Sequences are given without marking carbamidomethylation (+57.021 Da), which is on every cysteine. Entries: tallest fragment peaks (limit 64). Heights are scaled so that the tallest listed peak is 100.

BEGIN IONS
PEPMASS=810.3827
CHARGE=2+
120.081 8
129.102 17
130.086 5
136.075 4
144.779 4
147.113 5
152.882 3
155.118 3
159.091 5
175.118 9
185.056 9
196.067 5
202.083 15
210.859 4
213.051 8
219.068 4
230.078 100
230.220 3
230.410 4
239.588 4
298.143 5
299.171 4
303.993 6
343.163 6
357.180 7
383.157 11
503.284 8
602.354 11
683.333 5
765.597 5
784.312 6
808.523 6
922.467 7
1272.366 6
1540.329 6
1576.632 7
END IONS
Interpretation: DNISDENMVVNELK (prob. 0.90)
Molecular formula: C66H110N18O27S
Monoisotopic mass: 1618.7509 Da
Mass error: -0.0 ppm
Bond coverage: 5 of 13
Protein: Acetyl-coenzyme A synthetase 2-like, mitochondrial (Acss1, Q99NB1)
Precursor neutral mass: 1618.751 Da
Ions assigned: 129.102 is y1-H2O, 130.086 is y1-NH3, 147.113 is y1, 202.083 is a2, 213.051 is b2-NH3, 230.078 is b2, 343.163 is b3, 357.180 is internal NEL, 503.284 is y4, 602.354 is y5

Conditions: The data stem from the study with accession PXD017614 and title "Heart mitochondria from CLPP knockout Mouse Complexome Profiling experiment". Sample origin: Mus musculus. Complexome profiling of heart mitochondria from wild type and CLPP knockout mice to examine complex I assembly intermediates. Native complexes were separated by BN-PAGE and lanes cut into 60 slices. Sample conditions: material: heart mitochondria; extract: digitonin, BN-PAGE gel slices. Cleaved with trypsin. Spectra were acquired on Q Exactive. Fragment m/z values are singly charged equivalents where a charge could be assigned, and as recorded otherwise.